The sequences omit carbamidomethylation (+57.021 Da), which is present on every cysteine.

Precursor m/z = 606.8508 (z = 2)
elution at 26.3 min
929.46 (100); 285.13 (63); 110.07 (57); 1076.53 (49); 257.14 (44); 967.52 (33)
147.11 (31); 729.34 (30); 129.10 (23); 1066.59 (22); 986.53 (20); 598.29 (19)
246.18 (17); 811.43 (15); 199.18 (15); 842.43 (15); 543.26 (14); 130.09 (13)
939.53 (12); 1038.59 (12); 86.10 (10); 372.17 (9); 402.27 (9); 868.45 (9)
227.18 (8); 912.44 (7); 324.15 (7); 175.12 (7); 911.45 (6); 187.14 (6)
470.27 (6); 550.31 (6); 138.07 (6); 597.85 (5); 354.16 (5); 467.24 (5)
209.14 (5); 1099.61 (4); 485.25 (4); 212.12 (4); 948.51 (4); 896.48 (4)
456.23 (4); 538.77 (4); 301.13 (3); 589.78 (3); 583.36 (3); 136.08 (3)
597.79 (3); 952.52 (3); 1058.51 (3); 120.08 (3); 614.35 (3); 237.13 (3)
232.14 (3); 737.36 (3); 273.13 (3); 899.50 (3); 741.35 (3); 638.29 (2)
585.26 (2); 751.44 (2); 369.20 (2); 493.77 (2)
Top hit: LLSERPDGVVK (confidence 0.99)
Molecular formula: C53H93N15O17 | Calculated monoisotopic mass: 1211.6874 Da | Bonds covered: 8 of 10 | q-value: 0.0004 | Peptide ends: one end was not made by the enzyme | Stretches of unproven order: E4-R5, P6-D7
Marked peaks:
929.46 (100) "none"; 285.13 (63) "none"; 110.07 (57) "none"; 1076.53 (49) "none"; 257.14 (44) "none"; 967.52 (33) "b9"
147.11 (31) "y1"; 729.34 (30) "none"; 129.10 (23) "y1-H2O"; 1066.59 (22) "b10"; 986.53 (20) "y9"; 598.29 (19) "none"
246.18 (17) "y2"; 811.43 (15) "b7"; 199.18 (15) "a2"; 842.43 (15) "none"; 543.26 (14) "none"; 130.09 (13) "y1-NH3"
939.53 (12) "a9"; 1038.59 (12) "a10"; 86.10 (10) "imm(L/I)"; 372.17 (9) "none"; 402.27 (9) "y4"; 868.45 (9) "b8"
227.18 (8) "b2"; 912.44 (7) "none"; 324.15 (7) "none"; 175.12 (7) "none"; 911.45 (6) "none"; 187.14 (6) "none"
470.27 (6) "none"; 550.31 (6) "y10++"; 138.07 (6) "none"; 597.85 (5) "precursor-H2O++"; 354.16 (5) "none"; 467.24 (5) "none"
209.14 (5) "none"; 1099.61 (4) "y10"; 485.25 (4) "y9-NH3++"; 212.12 (4) "none"; 948.51 (4) "none"; 896.48 (4) "none"
456.23 (4) "none"; 538.77 (4) "none"; 301.13 (3) "none"; 589.78 (3) "none"; 583.36 (3) "none"; 136.08 (3) "none"
597.79 (3) "none"; 952.52 (3) "none"; 1058.51 (3) "none"; 120.08 (3) "none"; 614.35 (3) "y6"; 237.13 (3) "none"
232.14 (3) "none"; 737.36 (3) "none"; 273.13 (3) "none"; 899.50 (3) "y8"; 741.35 (3) "none"; 638.29 (2) "none"
585.26 (2) "none"; 751.44 (2) "none"; 369.20 (2) "none"; 493.77 (2) "y9++"

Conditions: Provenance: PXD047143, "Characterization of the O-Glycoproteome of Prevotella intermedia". Sample origin: Prevotella intermedia ATCC 25611 = DSM 20706. Sample details: strain: ATCC 25611. Digestion: trypsin. Instrument = Orbitrap Fusion Lumos.